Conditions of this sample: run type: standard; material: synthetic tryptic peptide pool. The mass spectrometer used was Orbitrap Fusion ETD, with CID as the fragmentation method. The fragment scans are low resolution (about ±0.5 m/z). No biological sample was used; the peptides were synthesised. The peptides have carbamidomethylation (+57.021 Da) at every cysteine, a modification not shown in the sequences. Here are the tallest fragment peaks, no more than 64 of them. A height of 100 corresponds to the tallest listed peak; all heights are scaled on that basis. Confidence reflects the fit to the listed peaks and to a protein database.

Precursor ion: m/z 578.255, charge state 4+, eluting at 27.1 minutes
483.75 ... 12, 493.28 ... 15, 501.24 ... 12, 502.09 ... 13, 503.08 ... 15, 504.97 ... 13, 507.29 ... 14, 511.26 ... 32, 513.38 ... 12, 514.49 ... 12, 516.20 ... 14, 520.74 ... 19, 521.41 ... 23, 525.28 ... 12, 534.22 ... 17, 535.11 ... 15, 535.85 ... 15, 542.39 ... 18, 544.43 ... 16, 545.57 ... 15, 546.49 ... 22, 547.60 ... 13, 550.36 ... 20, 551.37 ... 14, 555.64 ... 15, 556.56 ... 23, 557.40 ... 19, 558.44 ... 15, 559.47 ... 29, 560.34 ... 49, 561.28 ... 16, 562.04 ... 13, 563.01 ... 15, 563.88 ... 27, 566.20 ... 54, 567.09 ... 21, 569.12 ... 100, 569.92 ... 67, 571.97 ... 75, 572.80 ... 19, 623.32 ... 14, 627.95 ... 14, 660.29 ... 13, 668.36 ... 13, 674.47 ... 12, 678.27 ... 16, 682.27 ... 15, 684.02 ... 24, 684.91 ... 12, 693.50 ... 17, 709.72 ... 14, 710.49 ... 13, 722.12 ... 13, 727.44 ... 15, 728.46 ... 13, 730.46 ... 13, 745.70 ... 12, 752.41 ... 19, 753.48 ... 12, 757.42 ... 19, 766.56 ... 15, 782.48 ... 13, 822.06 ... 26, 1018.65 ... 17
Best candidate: FLNHSTEHQCMQEFMDKK
Confidence in the match: 90%
Modifications: only the fixed ones | Elemental formula: C98H148N28O31S3 | Theoretical neutral mass: 2309.0027 Da | Explained intensity: 10% | Cleavages seen: 6 of 17 | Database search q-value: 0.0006
Marked peaks:
483.75 ... 12 (unknown), 493.28 ... 15 (unknown), 501.24 ... 12 (unknown), 502.09 ... 13 (unknown), 503.08 ... 15 (unknown), 504.97 ... 13 (unknown), 507.29 ... 14 (unknown), 511.26 ... 32 (unknown), 513.38 ... 12 (unknown), 514.49 ... 12 (unknown), 516.20 ... 14 (unknown), 520.74 ... 19 (unknown), 521.41 ... 23 (y4), 525.28 ... 12 (unknown), 534.22 ... 17 (unknown), 535.11 ... 15 (unknown), 535.85 ... 15 (unknown), 542.39 ... 18 (unknown), 544.43 ... 16 (unknown), 545.57 ... 15 (unknown), 546.49 ... 22 (unknown), 547.60 ... 13 (unknown), 550.36 ... 20 (unknown), 551.37 ... 14 (unknown), 555.64 ... 15 (unknown), 556.56 ... 23 (unknown), 557.40 ... 19 (unknown), 558.44 ... 15 (unknown), 559.47 ... 29 (unknown), 560.34 ... 49 (unknown), 561.28 ... 16 (unknown), 562.04 ... 13 (unknown), 563.01 ... 15 (unknown), 563.88 ... 27 (unknown), 566.20 ... 54 (unknown), 567.09 ... 21 (unknown), 569.12 ... 100 (unknown), 569.92 ... 67 (unknown), 571.97 ... 75 (unknown), 572.80 ... 19 (unknown), 623.32 ... 14 (unknown), 627.95 ... 14 (b10(2+)), 660.29 ... 13 (unknown), 668.36 ... 13 (y5), 674.47 ... 12 (unknown), 678.27 ... 16 (unknown), 682.27 ... 15 (unknown), 684.02 ... 24 (unknown), 684.91 ... 12 (unknown), 693.50 ... 17 (b11(2+)), 709.72 ... 14 (unknown), 710.49 ... 13 (unknown), 722.12 ... 13 (unknown), 727.44 ... 15 (unknown), 728.46 ... 13 (unknown), 730.46 ... 13 (unknown), 745.70 ... 12 (unknown), 752.41 ... 19 (unknown), 753.48 ... 12 (unknown), 757.42 ... 19 (b12(2+)), 766.56 ... 15 (unknown), 782.48 ... 13 (unknown), 822.06 ... 26 (b13(2+)), 1018.65 ... 17 (b16(2+))